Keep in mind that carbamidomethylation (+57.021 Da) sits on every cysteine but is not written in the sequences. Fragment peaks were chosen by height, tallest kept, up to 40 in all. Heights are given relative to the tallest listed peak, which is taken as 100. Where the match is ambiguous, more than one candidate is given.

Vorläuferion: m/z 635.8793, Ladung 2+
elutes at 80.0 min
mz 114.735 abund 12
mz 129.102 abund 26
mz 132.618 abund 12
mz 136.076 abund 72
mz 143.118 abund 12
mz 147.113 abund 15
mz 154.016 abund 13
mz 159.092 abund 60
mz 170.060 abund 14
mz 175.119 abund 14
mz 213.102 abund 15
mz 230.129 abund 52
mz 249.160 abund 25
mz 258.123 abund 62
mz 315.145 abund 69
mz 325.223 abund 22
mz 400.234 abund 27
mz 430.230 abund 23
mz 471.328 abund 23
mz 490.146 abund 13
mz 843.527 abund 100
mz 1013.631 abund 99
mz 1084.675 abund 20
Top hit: WAGITAVTPVKK
P(correct): 0.99
Calculated monoisotopic mass: 1269.7445 Da | Matched intensity: 69% | Source protein: C4-type zinc ribbon domain-containing protein (NAMH_1454, B9L658) | Measured neutral mass: 1269.744 Da | Order not shown by the fragments: T5-T8, P9-K11
Peak assignments:
y1-H2O	129.102
y1	147.113
Imm-W	159.092
a2	230.129
b2	258.123
b3	315.145
int(PVK)	325.223
y4	471.328
y8	843.527
y10	1013.631
y11	1084.675

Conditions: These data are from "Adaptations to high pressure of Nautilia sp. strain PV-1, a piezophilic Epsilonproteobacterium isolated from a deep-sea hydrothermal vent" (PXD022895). Species: Nautilia sp. PV-1. Protease used: trypsin. The instrument in this experiment was Q Exactive HF.